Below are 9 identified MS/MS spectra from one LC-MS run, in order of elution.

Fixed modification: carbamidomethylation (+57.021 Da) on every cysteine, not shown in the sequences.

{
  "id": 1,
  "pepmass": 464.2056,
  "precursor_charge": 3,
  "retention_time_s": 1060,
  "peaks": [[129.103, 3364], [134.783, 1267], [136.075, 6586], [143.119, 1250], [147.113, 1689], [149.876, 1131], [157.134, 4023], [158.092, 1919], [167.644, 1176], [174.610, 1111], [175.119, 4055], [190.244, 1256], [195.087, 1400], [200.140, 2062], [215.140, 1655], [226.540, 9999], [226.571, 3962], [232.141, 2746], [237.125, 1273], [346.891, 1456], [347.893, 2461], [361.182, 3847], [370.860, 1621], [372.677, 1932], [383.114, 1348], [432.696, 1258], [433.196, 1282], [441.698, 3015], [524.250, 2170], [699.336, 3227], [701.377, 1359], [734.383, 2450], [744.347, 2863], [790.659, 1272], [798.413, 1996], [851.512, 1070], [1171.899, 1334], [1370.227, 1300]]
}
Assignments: 175.119 y1 +R, 232.141 y2 +G, 361.182 y3 +E, 524.250 y4 +Y, 158.092 y1-NH3, 237.125 a2, 136.075 imm. Y
Proposed peptide: TYHYGGSTYEGR
Match confidence: high, 90%
Mods: none
Monoisotopic mass: 1389.5949 Da
Precursor error: +0.0 ppm
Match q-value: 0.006
From protein: 2-isopropylmalate synthase (FOMPIDRAFT_1025911, S8F006)
Order taken from the database: T1-T8

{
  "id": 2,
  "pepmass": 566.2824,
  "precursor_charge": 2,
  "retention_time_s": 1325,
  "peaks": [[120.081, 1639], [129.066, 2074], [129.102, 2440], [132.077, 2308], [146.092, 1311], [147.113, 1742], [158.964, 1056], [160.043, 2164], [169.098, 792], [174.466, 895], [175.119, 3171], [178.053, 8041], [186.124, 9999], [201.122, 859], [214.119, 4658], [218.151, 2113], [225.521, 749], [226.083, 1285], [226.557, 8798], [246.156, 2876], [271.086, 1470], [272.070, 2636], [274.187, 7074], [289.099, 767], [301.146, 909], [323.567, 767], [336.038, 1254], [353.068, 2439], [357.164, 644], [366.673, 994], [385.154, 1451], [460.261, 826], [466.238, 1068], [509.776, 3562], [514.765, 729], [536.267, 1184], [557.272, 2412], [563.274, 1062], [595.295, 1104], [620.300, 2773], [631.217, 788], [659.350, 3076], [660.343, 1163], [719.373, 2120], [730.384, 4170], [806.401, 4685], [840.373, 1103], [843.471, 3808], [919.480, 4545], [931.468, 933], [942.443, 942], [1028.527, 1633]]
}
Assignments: 175.119 y1 +R, 274.187 y2 +V, 659.350 y6, 730.384 y7 +A, 843.471 y8 +L, 289.099 b2 +QC, 271.086 b2-H2O, 272.070 b2-NH3, 385.154 b3-NH3, 840.373 b8-H2O, 557.272 precursor-H2O++
Proposed peptide: QCLAAQADVR
Match confidence: very high, 99%
Mods: only the fixed ones
Monoisotopic mass: 1130.5502 Da
Precursor error: +0.0 ppm
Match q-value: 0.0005
Order taken from the database: Q1-C2, A5-D8

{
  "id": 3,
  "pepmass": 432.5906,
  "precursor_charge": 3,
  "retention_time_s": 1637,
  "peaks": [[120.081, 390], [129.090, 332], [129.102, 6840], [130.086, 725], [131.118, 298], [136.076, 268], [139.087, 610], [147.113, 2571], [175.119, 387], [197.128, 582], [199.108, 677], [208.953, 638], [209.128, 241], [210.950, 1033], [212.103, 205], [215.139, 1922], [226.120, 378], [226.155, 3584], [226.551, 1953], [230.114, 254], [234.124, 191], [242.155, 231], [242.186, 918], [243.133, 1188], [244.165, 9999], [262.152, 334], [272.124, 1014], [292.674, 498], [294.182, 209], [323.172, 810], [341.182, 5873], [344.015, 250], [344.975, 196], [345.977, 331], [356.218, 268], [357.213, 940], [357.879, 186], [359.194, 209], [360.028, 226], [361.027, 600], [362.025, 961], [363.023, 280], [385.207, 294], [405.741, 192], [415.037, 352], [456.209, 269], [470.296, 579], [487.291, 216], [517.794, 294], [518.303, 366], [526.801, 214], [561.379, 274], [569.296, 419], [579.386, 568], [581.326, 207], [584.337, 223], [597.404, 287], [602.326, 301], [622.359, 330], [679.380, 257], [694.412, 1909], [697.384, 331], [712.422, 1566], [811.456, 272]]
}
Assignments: 147.113 y1 +K, 244.165 y2 +P, 359.194 y3 +D, 487.291 y4 +K, 584.337 y5 +P, 292.674 y5++, 243.133 b2 +EL, 356.218 b3 +L, 597.404 b5 +KL, 712.422 b6 +D, 526.801 b9++ +PKD, 129.102 y1-H2O, 130.086 y1-NH3, 226.155 y2-H2O, 341.182 y3-H2O, 579.386 b5-H2O, 694.412 b6-H2O, 517.794 b9-H2O++, 215.139 a2, 242.186 int LK, 357.213 int KLD, 456.209 int DPKD, 470.296 int LKLD
Proposed peptide: ELLKLDPKDPK
Match confidence: very high, 99%
Mods: none
Monoisotopic mass: 1294.7497 Da
Precursor error: +0.2 ppm
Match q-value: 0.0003
From protein: Uncharacterized protein (FOMPIDRAFT_1024265, S8FM76)
Order taken from the database: E1-L2, K4-L5

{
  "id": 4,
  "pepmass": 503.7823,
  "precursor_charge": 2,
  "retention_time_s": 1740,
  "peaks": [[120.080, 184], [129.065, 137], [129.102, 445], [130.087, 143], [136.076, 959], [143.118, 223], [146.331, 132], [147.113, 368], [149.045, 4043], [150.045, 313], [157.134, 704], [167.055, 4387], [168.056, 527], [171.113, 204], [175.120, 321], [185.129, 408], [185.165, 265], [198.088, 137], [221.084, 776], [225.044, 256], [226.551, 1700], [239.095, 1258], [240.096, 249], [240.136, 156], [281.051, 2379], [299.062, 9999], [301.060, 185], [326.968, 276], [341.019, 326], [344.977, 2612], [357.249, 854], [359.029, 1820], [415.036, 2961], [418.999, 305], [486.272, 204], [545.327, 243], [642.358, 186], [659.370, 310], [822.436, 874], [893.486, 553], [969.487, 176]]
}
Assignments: 147.113 y1 +K, 357.249 y3 +PL, 545.327 y5 +ST, 659.370 y6 +N, 822.436 y7 +Y, 185.129 b2 +IA, 129.102 y1-H2O, 130.087 y1-NH3, 157.134 a2, 136.076 imm. Y
Proposed peptide: IAYNSTPLK
Match confidence: high, 90%
Mods: none
Monoisotopic mass: 1005.5495 Da
Precursor error: +0.5 ppm
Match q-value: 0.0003
Order taken from the database: I1-A2, S5-T6, P7-L8

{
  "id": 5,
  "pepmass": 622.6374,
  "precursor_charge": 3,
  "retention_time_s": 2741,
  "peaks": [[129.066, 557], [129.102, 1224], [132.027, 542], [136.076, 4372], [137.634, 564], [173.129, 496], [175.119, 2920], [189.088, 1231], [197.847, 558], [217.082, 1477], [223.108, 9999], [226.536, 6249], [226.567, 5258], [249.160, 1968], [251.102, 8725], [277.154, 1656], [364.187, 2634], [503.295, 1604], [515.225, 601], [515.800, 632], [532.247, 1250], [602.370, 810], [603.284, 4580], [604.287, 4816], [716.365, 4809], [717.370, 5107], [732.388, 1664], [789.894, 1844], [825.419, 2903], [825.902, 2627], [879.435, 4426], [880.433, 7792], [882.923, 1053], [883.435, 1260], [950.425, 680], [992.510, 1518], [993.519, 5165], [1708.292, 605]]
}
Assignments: 175.119 y1 +R, 503.295 y5, 602.370 y6 +V, 732.388 y13++, 789.894 y14++ +D, 825.419 y15++ +A, 882.923 y16++ +D, 217.082 b2 +TD, 189.088 a2, 136.076 imm. Y
Proposed peptide: TDADANDREIYVAGLSR
Match confidence: high, 90%
Mods: none
Monoisotopic mass: 1864.8915 Da
Precursor error: -0.6 ppm
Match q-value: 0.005
Order taken from the database: A5-Y11, A13-S16
Probably co-isolated: SYLYLANQDR/2 at m/z 621.81, with 251.102 b2, 364.187 b3, 532.247 y4, 603.284 y5, 716.365 y6, 879.435 y7

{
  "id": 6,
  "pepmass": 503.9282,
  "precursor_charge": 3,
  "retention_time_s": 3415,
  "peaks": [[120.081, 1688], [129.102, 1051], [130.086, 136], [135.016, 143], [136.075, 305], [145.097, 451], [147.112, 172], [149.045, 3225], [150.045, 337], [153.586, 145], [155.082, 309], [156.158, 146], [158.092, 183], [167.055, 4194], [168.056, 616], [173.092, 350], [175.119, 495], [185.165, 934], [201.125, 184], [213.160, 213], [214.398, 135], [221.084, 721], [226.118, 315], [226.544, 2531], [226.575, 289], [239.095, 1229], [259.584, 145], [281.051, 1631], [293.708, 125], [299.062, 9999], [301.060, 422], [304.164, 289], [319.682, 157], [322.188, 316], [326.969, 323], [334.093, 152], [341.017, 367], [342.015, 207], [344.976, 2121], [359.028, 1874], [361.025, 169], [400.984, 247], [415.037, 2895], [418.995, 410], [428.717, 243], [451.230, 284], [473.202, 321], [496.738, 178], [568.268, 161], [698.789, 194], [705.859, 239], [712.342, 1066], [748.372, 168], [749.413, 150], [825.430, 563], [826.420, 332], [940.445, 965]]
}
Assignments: 175.119 y1 +R, 322.188 y2 +F, 451.230 y3 +E, 226.118 y3++, 712.342 y6 +GGF, 825.430 y7 +I, 940.445 y8 +D, 705.859 y12++, 213.160 b2 +VL, 158.092 y1-NH3, 185.165 a2, 120.081 imm. F
Proposed peptide: VLDNKDIGGFEFR
Match confidence: very high, 99%
Mods: none
Monoisotopic mass: 1508.7623 Da
Precursor error: +0.3 ppm
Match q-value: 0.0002
From protein: 3-isopropylmalate dehydrogenase (FOMPIDRAFT_1025558, S8FBQ9)
Order taken from the database: D3-K5, G8-F10

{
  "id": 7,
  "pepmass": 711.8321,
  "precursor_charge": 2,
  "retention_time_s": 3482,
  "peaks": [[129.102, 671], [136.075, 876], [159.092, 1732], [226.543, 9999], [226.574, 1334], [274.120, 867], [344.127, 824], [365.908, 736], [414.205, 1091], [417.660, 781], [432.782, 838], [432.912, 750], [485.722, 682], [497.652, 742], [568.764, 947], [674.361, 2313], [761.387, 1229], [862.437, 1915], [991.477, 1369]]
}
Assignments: 674.361 y6, 761.387 y7 +S, 862.437 y8 +T, 991.477 y9 +E, 129.102 y1-H2O, 344.127 int PMD, 159.092 imm. W
Proposed peptide: GTSWETSPMDIAK
Match confidence: high, 90%
Mods: none
Monoisotopic mass: 1421.6497 Da
Precursor error: -0.0 ppm
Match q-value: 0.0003
From protein: Probable threonine--tRNA ligase, cytoplasmic (DAEQUDRAFT_733762, A0A165KRL3)
Order taken from the database: G1-W4, P8-K13

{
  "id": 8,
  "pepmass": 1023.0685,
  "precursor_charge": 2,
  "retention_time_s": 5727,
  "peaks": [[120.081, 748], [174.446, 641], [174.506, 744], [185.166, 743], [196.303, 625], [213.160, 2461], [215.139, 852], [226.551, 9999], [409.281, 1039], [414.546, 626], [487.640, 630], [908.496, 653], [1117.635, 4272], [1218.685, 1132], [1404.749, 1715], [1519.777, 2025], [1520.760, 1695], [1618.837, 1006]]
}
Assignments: 1117.635 y11, 1218.685 y12 +T, 1404.749 y14 +GE, 1519.777 y15 +D, 1618.837 y16 +V, 213.160 b2 +IV, 409.281 b4-H2O, 185.166 a2, 215.139 int LT
Proposed peptide: IVLTVDGETPLSVALYGAAR
Match confidence: high, 90%
Mods: none
Monoisotopic mass: 2044.1205 Da
Precursor error: +1.0 ppm
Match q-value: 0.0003
From protein: Fatty acid synthase subunit alpha (FOMPIDRAFT_96274, S8EEG1)
Order taken from the database: I1-V2, L3-T4, G7-E8, P10-R20

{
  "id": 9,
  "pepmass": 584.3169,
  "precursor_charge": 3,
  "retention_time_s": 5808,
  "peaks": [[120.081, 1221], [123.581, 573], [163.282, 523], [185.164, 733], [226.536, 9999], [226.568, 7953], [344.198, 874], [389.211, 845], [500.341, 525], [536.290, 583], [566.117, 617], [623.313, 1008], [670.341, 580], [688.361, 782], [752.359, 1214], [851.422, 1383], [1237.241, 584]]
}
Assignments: 389.211 y3 +NQK, 536.290 y4 +F, 623.313 y5 +S, 752.359 y6 +E, 851.422 y7 +V, 688.361 b7, 344.198 int PFV, 120.081 imm. F
Proposed peptide: VGTSPFVLVVESFNQK
Match confidence: high, 90%
Mods: none
Monoisotopic mass: 1749.9301 Da
Precursor error: -0.7 ppm
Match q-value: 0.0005
From protein: Transketolase-like pyrimidine-binding domain-containing protein (FOMPIDRAFT_1155393, S8G5V1)
Order taken from the database: V1-V7, L8-V9, N14-K16

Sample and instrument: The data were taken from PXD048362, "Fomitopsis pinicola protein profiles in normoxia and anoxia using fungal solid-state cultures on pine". Material from Fomitopsis pinicola was analysed. The enzyme used for digestion was trypsin. Run on Orbitrap Exploris 480.